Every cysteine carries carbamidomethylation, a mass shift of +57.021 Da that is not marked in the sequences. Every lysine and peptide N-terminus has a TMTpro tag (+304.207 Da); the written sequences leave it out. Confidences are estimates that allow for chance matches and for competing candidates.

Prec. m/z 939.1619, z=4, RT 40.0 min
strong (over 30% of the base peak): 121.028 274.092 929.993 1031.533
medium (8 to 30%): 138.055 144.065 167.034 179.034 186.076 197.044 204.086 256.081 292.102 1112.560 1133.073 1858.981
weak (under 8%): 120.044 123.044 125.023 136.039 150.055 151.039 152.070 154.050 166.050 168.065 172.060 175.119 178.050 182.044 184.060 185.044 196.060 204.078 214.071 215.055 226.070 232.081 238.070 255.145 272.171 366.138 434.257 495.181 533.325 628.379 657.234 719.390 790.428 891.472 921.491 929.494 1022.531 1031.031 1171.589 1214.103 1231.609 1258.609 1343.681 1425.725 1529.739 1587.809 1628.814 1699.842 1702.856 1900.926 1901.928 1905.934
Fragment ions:
- HexNAc fragment, 138.055
- HexNAc fragment, 144.065
- HexNAc-2H2O, 168.065
- y1, 175.119
- HexNAc-H2O, 186.076
- HexNAc, 204.086
- y2-NH3, 255.145
- y2, 272.171
- NeuAc-H2O, 274.092
- NeuAc, 292.102
- HexHexNAc, 366.138
- b1, 434.257
- b2, 533.325
- y6, 628.379
- HexHexNAcNeuAc, 657.234
- b4, 719.390
- b5, 790.428
- b6, 891.472
- Y0 2+, 929.993
- Y1 2+, 1031.533
- b10, 1231.609
- y15, 1425.725
- b14, 1587.809
- Y0, 1858.981
Plausible peptides:
- EVGEATGGPELSGVPR with O-linked sugar of composition HexNAc2Hex2NeuAc4 (+1894.646 Da) (unlocalised) - fairly high, 90%
Observed mass: 3752.618 Da

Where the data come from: Taxonomy: Homo sapiens. Recorded for this sample: run type: fraction series; extract: Fe-NTA phosphopeptide enrichment; fraction: 5. Proteins were digested with trypsin. Recorded with HCD fragmentation (instrument: Orbitrap Ascend).